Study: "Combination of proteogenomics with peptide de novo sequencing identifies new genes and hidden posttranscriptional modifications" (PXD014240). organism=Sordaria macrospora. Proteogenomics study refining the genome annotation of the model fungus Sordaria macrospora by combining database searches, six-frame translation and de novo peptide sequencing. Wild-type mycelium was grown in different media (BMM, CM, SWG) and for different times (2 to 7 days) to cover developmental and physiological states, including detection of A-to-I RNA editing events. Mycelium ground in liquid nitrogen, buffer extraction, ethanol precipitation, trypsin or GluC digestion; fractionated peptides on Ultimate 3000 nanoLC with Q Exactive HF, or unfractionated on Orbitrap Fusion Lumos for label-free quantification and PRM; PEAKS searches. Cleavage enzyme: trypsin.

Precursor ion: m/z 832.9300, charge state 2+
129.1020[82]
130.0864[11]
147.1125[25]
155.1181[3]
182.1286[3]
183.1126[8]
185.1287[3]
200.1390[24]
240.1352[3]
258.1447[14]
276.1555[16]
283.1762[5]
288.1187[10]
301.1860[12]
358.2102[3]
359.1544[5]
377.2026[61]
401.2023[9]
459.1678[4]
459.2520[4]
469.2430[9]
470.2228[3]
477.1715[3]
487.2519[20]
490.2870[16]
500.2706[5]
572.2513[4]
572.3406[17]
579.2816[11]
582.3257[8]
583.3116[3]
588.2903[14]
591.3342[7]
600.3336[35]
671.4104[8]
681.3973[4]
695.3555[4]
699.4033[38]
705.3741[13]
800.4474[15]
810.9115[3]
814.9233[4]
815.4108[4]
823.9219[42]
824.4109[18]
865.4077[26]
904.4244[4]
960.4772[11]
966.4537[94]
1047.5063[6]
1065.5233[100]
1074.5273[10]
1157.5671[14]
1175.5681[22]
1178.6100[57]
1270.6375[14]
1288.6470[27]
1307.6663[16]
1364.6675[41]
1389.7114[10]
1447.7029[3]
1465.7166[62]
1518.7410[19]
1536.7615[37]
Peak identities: 147.11 (y(1) +K), 276.16 (y(2) +E), 377.20 (y(3) +T), 490.29 (y(4) +I), 591.33 (y(5) +T), 705.37 (y(6) +N), 865.41 (y(7) +C[Carbamidomethyl]), 966.45 (y(8) +T), 1065.52 (y(9) +V), 1178.61 (y(10) +I), 1307.67 (y(11) +E), 1364.67 (y(12) +G), 1465.72 (y(13) +T), 1536.76 (y(14) +A), 200.14 (b(2) +KA), 301.19 (b(3) +T), 358.21 (b(4) +G), 487.25 (b(5) +E), 600.33 (b(6) +I), 699.40 (b(7) +V), 800.45 (b(8) +T), 960.48 (b(9) +C[Carbamidomethyl]), 1074.53 (b(10) +N), 1175.57 (b(11) +T), 588.29 (b(11)^2), 1288.65 (b(12) +I), 1389.71 (b(13) +T), 695.36 (b(13)^2), 1518.74 (b(14) +E), 129.10 (y(1)-H2O), 130.09 (y(1)-NH3), 258.14 (y(2)-H2O), 1047.51 (y(9)-H2O), 1447.70 (y(13)-H2O), 182.13 (b(2)-H2O), 183.11 (b(2)-NH3), 283.18 (b(3)-H2O), 469.24 (b(5)-H2O), 470.22 (b(5)-NH3), 582.33 (b(6)-H2O), 583.31 (b(6)-NH3), 681.40 (b(7)-H2O), 1157.57 (b(11)-H2O), 579.28 (b(11)-H2O^2), 1270.64 (b(12)-H2O), 459.25 (a(5)), 572.34 (a(6)), 671.41 (a(7)), 823.92 (prec-H2O^2), 824.41 (prec-NH3^2), 288.12 (internal TGE), 359.15 (internal ATGE), 401.20 (internal TGEI)
Putative peptide: KATGEIVTC[Carbamidomethyl]NTITEK
Conf.: firm, 99%
Alternative assignments: n/a
Modified residues: carbamidomethylation on C9
Matched intensity: 96%
Bond coverage: 14 of 14
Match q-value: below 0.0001
From protein: 60S ribosomal protein L20 (SMACR_04642, A0A8S8ZD50)
Position in protein: 27-41
Precursor neutral mass: 1663.845 Da